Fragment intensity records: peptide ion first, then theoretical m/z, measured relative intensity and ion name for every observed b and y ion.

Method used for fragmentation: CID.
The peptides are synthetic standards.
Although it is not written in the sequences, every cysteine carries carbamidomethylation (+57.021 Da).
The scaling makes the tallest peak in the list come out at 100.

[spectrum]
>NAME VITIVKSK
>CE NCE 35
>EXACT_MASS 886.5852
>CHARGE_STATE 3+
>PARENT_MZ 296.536
213.1598, 14 b2
234.1448, 1 y2
287.6998, 4 y5++
338.2236, 100 y6++
362.2398, 3 y3
394.7657, 84 y7++
461.3082, 19 y4
574.3923, 2 y5

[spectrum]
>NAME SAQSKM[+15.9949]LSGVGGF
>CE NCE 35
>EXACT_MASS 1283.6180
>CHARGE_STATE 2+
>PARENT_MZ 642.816
280.1292, 31 y3
379.1976, 19 y4
436.2191, 25 y5
502.2620, 6 b5
503.2553, 25 b10++
523.2511, 38 y6
531.7661, 25 b11++
560.2768, 50 b12++
563.7817, 38 y11++
762.3815, 44 b7
783.3705, 12 y8
849.4135, 38 b8
906.4349, 19 b9
998.4976, 19 y10
1005.5034, 100 b10
1062.5248, 6 b11

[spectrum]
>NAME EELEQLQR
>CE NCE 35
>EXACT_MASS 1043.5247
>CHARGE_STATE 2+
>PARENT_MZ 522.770
175.1190, 37 y1
259.0925, 12 b2
303.1775, 78 y2
337.1850, 5 y5++
372.1765, 9 b3
393.7271, 40 y6++
416.2616, 78 y3
458.2484, 8 y7++
501.2191, 66 b4
544.3202, 100 y4
629.2777, 4 b5
673.3628, 53 y5
742.3618, 7 b6
786.4468, 25 y6
870.4203, 9 b7
915.4894, 2 y7

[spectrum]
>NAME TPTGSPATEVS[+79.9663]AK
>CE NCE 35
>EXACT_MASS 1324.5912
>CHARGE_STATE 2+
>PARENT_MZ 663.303
199.1077, 3 b2
218.1499, 2 y2
300.1554, 3 b3
357.1768, 2 b4
385.1483, 4 y3
393.1757, 3 y7++
441.7021, 6 y8++
444.2089, 17 b5
484.2167, 3 y4
485.2181, 2 y9++
513.7288, 2 y10++
541.2617, 7 b6
564.2526, 18 y11++
612.2988, 17 b7
613.2593, 100 y5
713.3464, 2 b8
714.3069, 3 y6
785.3441, 7 y7
842.3890, 4 b9
882.3969, 36 y8
941.4575, 3 b10
969.4289, 3 y9
1026.4503, 7 y10
1127.4980, 5 y11

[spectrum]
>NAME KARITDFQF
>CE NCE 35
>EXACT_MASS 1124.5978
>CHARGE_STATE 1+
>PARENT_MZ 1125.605
356.2405, 2 b3
441.2133, 2 y3
469.3245, 3 b4
570.3722, 2 b5
657.2878, 3 y5
685.3992, 100 b6
832.4676, 9 b7
926.4730, 8 y7
960.5261, 19 b8
997.5101, 4 y8

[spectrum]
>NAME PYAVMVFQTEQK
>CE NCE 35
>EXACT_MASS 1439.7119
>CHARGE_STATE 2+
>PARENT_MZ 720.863
261.1234, 16 b2
275.1714, 4 y2
332.1605, 36 b3
404.2140, 10 y3
431.2289, 31 b4
505.2617, 24 y4
562.2694, 34 b5
590.8052, 2 y10++
633.3203, 25 y5
661.3378, 56 b6
672.3369, 3 y11++
780.3887, 89 y6
808.4062, 17 b7
879.4570, 57 y7
936.4648, 19 b8
1010.4976, 100 y8
1037.5125, 9 b9
1109.5659, 30 y9
1166.5551, 7 b10
1180.6030, 41 y10
1294.6136, 10 b11
1343.6664, 3 y11

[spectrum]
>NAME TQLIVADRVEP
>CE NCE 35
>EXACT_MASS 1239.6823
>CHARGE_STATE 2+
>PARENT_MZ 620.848
230.1135, 28 b2
343.1976, 42 b3
344.1816, 6 y3
393.2112, 2 y7++
456.2816, 34 b4
498.7955, 2 b9++
500.2827, 17 y4
506.2953, 6 y9++
555.3501, 26 b5
563.3168, 2 b10++
570.3246, 2 y10++
615.3097, 7 y5
626.3872, 2 b6
686.3468, 63 y6
741.4141, 9 b7
785.4152, 100 y7
898.4993, 52 y8
1011.5833, 56 y9

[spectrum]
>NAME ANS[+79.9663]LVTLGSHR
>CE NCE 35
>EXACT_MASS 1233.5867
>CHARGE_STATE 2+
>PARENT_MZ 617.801
312.1779, 3 y2
335.6852, 1 y6++
353.0857, 3 b3
385.2194, 1 y7++
399.2099, 9 y3
441.7614, 3 y8++
456.2314, 42 y4
466.1697, 2 b4
525.2606, 12 y9++
530.7448, 1 b10++
565.2382, 6 b5
569.3154, 100 y5
582.2820, 5 y10++
666.2858, 1 b6
670.3631, 61 y6
769.4315, 22 y7
779.3699, 3 b7
882.5156, 11 y8
1049.5139, 2 y9
1060.4823, 2 b10

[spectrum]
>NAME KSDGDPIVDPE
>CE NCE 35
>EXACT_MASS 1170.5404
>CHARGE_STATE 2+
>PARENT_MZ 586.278
245.1132, 64 y2
360.1401, 54 y3
459.2086, 8 y4
464.2245, 3 b9++
503.2096, 17 b5
512.7509, 10 b10++
572.2926, 4 y5
600.2624, 1 b6
669.3454, 15 y6
713.3464, 19 b7
784.3723, 2 y7
812.4149, 82 b8
841.3938, 1 y8
927.4418, 100 b9
1043.4528, 1 y10